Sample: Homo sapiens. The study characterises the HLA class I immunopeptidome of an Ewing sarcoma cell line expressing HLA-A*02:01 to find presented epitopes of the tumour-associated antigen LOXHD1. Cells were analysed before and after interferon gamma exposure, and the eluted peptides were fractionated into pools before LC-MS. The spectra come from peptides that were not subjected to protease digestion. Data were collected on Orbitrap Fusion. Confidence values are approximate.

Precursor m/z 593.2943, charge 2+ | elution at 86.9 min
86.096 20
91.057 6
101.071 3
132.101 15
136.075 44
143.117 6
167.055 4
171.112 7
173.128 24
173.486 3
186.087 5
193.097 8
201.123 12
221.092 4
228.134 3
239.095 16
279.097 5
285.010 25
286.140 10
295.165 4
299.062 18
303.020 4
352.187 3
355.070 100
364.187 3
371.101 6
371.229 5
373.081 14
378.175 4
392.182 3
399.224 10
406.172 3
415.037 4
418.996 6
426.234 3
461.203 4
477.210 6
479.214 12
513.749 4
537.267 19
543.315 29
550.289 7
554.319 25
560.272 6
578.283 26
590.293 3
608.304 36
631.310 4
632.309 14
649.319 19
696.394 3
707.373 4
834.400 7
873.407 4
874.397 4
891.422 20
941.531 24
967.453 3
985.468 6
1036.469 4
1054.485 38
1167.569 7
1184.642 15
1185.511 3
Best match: SLYDVAGQGYL
ID confidence: very strong
PTMs: none; Mass error: +2.3 ppm; Share of listed intensity explained: 53%; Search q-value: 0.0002; Protein's organism: Homo sapiens; Measured neutral mass: 1184.574 Da; Order not fixed by the main ion series: S1-L2, G7-Q8
Interpreted peaks:
86.10 immonium L/I
101.07 immonium Q
132.10 y(1)
136.08 immonium Y
143.12 internal VA-CO
171.11 internal VA
173.13 a(2)
186.09 internal GQ
193.10 internal GY-CO
201.12 b(2)
221.09 internal GY
228.13 internal VAG
279.10 internal YD
286.14 internal DVA
295.17 y(2)
352.19 y(3)
364.19 b(3)
392.18 internal LYD
406.17 internal GQGY
461.20 b(4)-H2O
479.21 b(4)
537.27 y(5)
550.29 a(5)
560.27 b(5)-H2O
578.28 b(5)
608.30 y(6)
631.31 b(6)-H2O
649.32 b(6)
707.37 y(7)
834.40 b(8)
873.41 b(9)-H2O
874.40 b(9)-NH3
891.42 b(9)
967.45 y(9)-H2O
985.47 y(9)
1036.47 b(10)-H2O
1054.49 b(10)